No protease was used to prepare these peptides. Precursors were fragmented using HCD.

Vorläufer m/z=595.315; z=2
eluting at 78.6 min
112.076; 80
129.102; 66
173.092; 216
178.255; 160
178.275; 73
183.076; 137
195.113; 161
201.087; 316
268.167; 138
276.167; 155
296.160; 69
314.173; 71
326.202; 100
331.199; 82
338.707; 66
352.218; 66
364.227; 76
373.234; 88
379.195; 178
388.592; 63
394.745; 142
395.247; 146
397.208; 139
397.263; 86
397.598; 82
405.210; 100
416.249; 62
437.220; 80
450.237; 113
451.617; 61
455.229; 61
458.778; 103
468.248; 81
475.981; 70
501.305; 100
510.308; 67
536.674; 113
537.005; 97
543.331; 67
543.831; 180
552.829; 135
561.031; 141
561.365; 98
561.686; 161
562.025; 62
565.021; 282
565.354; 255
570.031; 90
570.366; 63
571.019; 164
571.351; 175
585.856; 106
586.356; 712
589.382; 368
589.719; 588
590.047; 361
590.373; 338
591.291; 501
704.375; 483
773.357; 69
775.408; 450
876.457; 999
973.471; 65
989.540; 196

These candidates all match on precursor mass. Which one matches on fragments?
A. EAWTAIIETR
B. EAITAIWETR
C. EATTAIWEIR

Which one? B, EAITAIWETR.

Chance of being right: 99%
Peak annotations: y(2) (276.167) | y(3) (405.210) | y(4) (591.291) | y(5) (704.375) | y(6) (775.408) | y(7) (876.457) | y(8) (989.540) | b(2) (201.087) | b(3) (314.173) | b(2)-H2O (183.076) | b(3)-H2O (296.160) | b(4)-H2O (397.208) | b(5)-H2O (468.248) | a(2) (173.092)